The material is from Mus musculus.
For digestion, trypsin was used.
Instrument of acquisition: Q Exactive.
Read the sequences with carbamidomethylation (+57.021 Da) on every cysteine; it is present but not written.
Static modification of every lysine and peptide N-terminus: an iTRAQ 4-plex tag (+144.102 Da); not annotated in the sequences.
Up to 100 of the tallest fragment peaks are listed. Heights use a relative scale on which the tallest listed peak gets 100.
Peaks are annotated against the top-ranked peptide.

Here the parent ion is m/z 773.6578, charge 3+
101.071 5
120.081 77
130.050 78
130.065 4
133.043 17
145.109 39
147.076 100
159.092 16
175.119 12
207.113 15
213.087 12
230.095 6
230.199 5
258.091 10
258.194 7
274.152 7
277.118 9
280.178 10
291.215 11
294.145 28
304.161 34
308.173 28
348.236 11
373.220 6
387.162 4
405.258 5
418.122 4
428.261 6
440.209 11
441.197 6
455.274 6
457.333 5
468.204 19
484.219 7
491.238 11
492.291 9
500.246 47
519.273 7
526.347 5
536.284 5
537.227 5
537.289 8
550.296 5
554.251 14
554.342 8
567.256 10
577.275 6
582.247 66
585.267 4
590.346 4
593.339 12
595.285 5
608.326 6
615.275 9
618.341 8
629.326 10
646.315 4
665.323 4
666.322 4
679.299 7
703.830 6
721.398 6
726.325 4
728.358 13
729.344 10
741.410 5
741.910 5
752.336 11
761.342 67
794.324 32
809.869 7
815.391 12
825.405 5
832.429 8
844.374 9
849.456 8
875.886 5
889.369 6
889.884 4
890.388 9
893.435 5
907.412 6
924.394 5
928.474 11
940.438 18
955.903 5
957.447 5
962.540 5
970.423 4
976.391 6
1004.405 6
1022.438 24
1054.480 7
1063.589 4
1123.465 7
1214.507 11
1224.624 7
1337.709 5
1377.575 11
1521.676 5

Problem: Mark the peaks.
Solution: 147.076 = y(1); 294.145 = y(2); 308.173 = b(1); 468.204 = b(2); 582.247 = b(3); 679.299 = b(4); 794.324 = b(5); 907.412 = b(6); 1022.438 = b(7); 646.315 = b(9)^2; 703.830 = b(10)^2; 1521.676 = b(11); 761.342 = b(11)^2; 809.869 = b(12)^2; 889.884 = b(13)^2; 130.050 = y(1)-NH3; 277.118 = y(2)-NH3; 890.388 = b(6)-NH3; 752.336 = b(11)-H2O^2; 1004.405 = b(15)-H2O^2; 280.178 = a(1); 440.209 = a(2); 554.251 = a(3); 213.087 = int(PD); 230.095 = int(PC-CO); 258.091 = int(PC); 387.162 = int(RDD); 418.122 = int(PCC); 441.197 = int(PDLD); 484.219 = int(RDDP); 500.246 = int(DLRD); 101.071 = Imm-Q; 120.081 = Imm-F; 133.043 = Imm-C(cam); 145.109 = tag ion

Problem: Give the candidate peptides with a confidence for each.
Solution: YCNPDLDLRDDPCCSFQ
Estimated confidence: 99%